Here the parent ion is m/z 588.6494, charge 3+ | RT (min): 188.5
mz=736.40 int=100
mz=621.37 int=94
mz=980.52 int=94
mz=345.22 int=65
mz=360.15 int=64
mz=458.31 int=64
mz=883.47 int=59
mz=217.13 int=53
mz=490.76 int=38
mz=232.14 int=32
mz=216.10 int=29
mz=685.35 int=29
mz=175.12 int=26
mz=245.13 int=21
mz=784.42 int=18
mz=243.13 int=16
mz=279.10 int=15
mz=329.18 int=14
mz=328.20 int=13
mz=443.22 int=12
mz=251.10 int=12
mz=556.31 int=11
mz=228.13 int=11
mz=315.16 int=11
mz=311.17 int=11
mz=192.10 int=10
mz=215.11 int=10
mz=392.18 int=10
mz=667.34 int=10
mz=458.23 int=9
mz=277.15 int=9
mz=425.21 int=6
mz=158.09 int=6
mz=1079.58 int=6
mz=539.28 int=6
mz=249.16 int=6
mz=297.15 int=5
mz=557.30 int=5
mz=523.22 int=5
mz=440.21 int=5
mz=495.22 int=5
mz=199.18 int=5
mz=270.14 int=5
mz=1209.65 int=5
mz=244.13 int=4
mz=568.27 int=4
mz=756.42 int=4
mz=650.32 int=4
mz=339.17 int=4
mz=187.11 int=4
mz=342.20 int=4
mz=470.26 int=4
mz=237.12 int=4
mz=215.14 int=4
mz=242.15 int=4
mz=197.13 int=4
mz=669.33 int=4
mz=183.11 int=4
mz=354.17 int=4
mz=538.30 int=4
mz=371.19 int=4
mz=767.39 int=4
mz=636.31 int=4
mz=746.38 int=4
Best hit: AGVSQLEVPFDYLIGR
ID confidence: 99%
Theoretical neutral mass: 1762.9254 Da
Error: +0.6 ppm
Explained intensity: 92%
Protein match: DNA-directed RNA polymerase subunit beta (rpoB, Q51561)
Residues: 285-300
Species: Pseudomonas aeruginosa
Residues the ladder does not order: A1-V3
Ion assignments:
175.12 y1
232.14 y2
345.22 y3
458.31 y4
621.37 y5
736.40 y6
883.47 y7
980.52 y8
490.76 y8(2+)
1079.58 y9
228.13 b3
315.16 b4
443.22 b5
556.31 b6
685.35 b7
784.42 b8
158.09 y1-NH3
215.11 y2-NH3
328.20 y3-NH3
297.15 b4-H2O
425.21 b5-H2O
538.30 b6-H2O
539.28 b6-NH3
667.34 b7-H2O
767.39 b8-NH3
187.11 int(VS)
197.13 int(VP)
215.14 int(LE-CO)
216.10 int(SQ)
217.13 int(PF-CO)
242.15 int(QL)
243.13 int(LE)
244.13 int(GVS)
245.13 int(PF)
249.16 int(YL-CO)
251.10 int(DY-CO)
277.15 int(YL)
279.10 int(DY)
311.17 int(SQL-H2O)
329.18 int(SQL)
342.20 int(LEV)
360.15 int(PFD)
371.19 int(QLE)
392.18 int(DYL)
470.26 int(QLEV)
523.22 int(PFDY)
636.31 int(PFDYL)

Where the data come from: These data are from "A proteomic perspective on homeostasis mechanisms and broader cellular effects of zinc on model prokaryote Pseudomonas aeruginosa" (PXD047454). The sample originates from Pseudomonas aeruginosa PAO1. Sample details: material: cells; medium: M9 minimal medium; time: 16 h (mid-log phase). Digestion of the proteins employed trypsin. Spectra from Q Exactive.